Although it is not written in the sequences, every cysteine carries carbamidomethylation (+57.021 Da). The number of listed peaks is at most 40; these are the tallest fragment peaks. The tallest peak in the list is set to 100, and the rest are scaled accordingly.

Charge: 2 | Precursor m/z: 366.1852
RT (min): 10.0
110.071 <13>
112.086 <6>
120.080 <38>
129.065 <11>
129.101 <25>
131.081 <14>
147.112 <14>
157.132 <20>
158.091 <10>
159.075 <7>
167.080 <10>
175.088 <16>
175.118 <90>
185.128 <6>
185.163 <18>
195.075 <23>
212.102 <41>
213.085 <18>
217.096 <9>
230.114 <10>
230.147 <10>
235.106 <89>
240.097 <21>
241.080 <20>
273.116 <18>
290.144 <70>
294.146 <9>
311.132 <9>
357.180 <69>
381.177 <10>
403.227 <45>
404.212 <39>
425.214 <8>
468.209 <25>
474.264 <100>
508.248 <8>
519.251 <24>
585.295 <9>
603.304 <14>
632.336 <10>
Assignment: EAGALDR (98%)
Modifications: none; Elemental formula: C29H50N10O12; Explained intensity: 49%; Backbone bonds with an ion: 4 of 6; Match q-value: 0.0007; Taxon: Homo sapiens; Stretches of unproven order: E1-G3
Fragment assignments: {"R-NH3 immonium": 112.086, "internal AG": 129.065, "internal AL-CO": 157.132, "y1-NH3": 158.091, "y1": 175.118, "internal AL": 185.128, "a3": 230.114, "b3-H2O": 240.097, "y2-NH3": 273.116, "y2": 290.144, "b4-H2O": 311.132, "precursor-H2O++": 357.180, "y3": 403.227, "y4": 474.264, "y6-NH3": 585.295}

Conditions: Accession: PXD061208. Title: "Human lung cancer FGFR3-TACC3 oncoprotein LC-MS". Derived from Homo sapiens. The study looks for interaction partners that may mediate oncogenesis driven by the FGFR3-TACC3 fusion in lung cancer. FLAG immunoprecipitates from A549 cells expressing FGFR3 or one of two FGFR3-TACC3 fusion variants (FTS, FTL) were analysed by label-free quantitative proteomics. Recorded for this sample: strain: A549; material: cell lysate immunoprecipitate; extract: anti-FLAG immunoprecipitation. Proteins were digested with trypsin. Recorded with HCD fragmentation (instrument: Orbitrap Exploris 480).